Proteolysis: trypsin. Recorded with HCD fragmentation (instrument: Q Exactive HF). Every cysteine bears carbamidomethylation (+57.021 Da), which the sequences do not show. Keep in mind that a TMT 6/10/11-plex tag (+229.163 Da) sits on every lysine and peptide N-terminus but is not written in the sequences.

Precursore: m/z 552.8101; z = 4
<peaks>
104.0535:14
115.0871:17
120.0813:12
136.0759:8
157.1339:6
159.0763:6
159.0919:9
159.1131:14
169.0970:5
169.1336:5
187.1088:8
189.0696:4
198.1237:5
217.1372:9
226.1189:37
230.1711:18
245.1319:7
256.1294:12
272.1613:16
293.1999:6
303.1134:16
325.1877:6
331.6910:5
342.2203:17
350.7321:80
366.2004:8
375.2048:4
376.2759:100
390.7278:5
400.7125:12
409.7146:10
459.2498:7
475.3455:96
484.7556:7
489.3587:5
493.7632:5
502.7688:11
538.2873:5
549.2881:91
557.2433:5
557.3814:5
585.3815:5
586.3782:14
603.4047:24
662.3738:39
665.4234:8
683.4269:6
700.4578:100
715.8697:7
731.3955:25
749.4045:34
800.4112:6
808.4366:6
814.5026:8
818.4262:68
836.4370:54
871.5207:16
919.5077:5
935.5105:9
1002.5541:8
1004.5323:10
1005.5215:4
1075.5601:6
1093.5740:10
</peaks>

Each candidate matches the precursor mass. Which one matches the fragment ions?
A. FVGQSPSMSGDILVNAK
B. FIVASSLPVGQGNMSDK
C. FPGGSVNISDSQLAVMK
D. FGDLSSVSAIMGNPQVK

It's D: FGDLSSVSAIMGNPQVK.

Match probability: 0.99
Fragment annotation: 104.0535 = imm M, 120.0813 = imm F, 159.0763 = internal SA, 159.1131 = internal SV-28, 169.0970 = internal SV-18, 187.1088 = internal SV, 189.0696 = internal MG, 198.1237 = internal PQ-28, 217.1372 = internal IM-28, 226.1189 = internal PQ, 230.1711 = tag ion, 245.1319 = internal IM, 272.1613 = internal SAI, 303.1134 = internal MGN, 325.1877 = internal PQV, 342.2203 = y4-17^2, 350.7321 = y4^2, 376.2759 = y1, 475.3455 = y2, 549.2881 = b3, 586.3782 = y3-17, 603.4047 = y3, 662.3738 = b4, 683.4269 = y4-17, 700.4578 = y4, 731.3955 = b5-18, 749.4045 = b5, 808.4366 = a6, 814.5026 = y5, 818.4262 = b6-18, 836.4370 = b6, 871.5207 = y6, 935.5105 = b7, 1002.5541 = y7, 1004.5323 = b8-18, 1075.5601 = b9-18, 1093.5740 = b9